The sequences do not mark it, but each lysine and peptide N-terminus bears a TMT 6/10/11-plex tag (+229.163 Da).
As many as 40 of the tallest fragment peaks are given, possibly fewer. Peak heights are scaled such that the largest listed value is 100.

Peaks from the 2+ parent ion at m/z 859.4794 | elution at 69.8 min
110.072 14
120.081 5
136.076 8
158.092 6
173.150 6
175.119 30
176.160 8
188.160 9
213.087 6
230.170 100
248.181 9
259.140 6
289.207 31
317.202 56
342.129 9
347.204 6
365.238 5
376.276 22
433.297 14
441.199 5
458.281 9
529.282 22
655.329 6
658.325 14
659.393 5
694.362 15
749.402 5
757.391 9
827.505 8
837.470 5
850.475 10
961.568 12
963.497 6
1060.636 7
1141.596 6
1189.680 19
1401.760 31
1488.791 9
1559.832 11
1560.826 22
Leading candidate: SPDEVTLTSIVATR
Posterior probability: 90%
Modifications: only the fixed ones | Chemical formula: C71[13C]4H129N18[15N]O26 | Calculated monoisotopic mass: 1716.9461 Da | Intensity explained: 66% | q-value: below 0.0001 | Protein match: Protein kinase C and casein kinase substrate in neurons 3 (PACSIN3, A0A9L0SS49) | Protein positions: 339-352 | Neutral mass: 1716.944 Da | Order not fixed by the main ion series: P2-D3, T6-V11, A12-T13
Identified fragments:
110.072 14 ?
120.081 5 ?
136.076 8 ?
158.092 6 y1-NH3
173.150 6 ?
175.119 30 y1
176.160 8 ?
188.160 9 ?
213.087 6 internal-PD
230.170 100 intact tag
248.181 9 ?
259.140 6 y2-NH3
289.207 31 a1
317.202 56 b1
342.129 9 internal-PDE
347.204 6 y3
365.238 5 ?
376.276 22 ?
433.297 14 ?
441.199 5 internal-PDEV
458.281 9 ?
529.282 22 b3
655.329 6 internal-PDEVTL
658.325 14 b4
659.393 5 ?
694.362 15 ?
749.402 5 ?
757.391 9 b5
827.505 8 ?
837.470 5 ?
850.475 10 precursor-H2O^2
961.568 12 y9
963.497 6 ?
1060.636 7 y10
1141.596 6 b9-H2O
1189.680 19 y11
1401.760 31 y13
1488.791 9 ?
1559.832 11 ?
1560.826 22 ?

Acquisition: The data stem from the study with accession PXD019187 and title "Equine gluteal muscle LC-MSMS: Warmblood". Source organism: Equus caballus. The sample: strain: Warmblood; material: gluteus medius muscle; mixed groups: myofibrillar myopathy and control horses in one TMT10 set; extract: RIPA buffer protein extract, tryptic peptides. Proteins were cut into peptides with trypsin. The measurements were made on Q Exactive HF.